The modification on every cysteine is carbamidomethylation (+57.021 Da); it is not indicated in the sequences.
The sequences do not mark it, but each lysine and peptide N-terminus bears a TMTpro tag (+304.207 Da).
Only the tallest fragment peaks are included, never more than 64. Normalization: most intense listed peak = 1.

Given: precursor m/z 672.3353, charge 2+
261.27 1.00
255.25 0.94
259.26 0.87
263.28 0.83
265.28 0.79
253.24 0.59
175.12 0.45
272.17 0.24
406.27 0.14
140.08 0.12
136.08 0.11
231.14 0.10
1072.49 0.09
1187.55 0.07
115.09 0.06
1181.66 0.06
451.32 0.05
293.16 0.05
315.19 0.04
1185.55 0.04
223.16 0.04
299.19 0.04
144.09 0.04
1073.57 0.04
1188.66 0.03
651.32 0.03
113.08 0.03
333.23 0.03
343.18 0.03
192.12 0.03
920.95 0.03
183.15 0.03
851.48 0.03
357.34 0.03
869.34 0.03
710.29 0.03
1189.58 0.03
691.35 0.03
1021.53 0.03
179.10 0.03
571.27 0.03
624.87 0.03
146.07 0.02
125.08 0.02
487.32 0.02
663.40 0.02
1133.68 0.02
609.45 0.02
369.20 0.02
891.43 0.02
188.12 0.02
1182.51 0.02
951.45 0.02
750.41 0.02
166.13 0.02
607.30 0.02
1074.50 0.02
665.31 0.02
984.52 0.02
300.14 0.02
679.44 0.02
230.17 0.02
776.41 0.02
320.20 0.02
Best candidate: TVECYDPR
Probability: 90%
Alternative assignments: none close
Modified residues: only the fixed ones
Calculated mass: 1342.6512 Da
Cleavages seen: 4 of 7
Source protein: Influenza virus NS1A binding protein (Ivns1abp, G3H9S4)
Stretches of unproven order: V2-E3, C4-D6
Peak assignments: 136.08 is Imm-Y | 175.12 is y1 | 272.17 is y2 | 406.27 is b1 | 487.32 is b2-H2O | 710.29 is y5 | 1072.49 is b6

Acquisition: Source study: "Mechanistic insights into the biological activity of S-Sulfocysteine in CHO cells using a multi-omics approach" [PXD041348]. Origin (species): Cricetulus griseus. The sample: run type: fraction series; strain: CHO-K1 GS; material: cells; extract: tryptic peptides, high pH reversed-phase fraction; fraction: fraction 1. Digestion of the proteins employed trypsin. The experiment used timsTOF Pro as its mass spectrometer.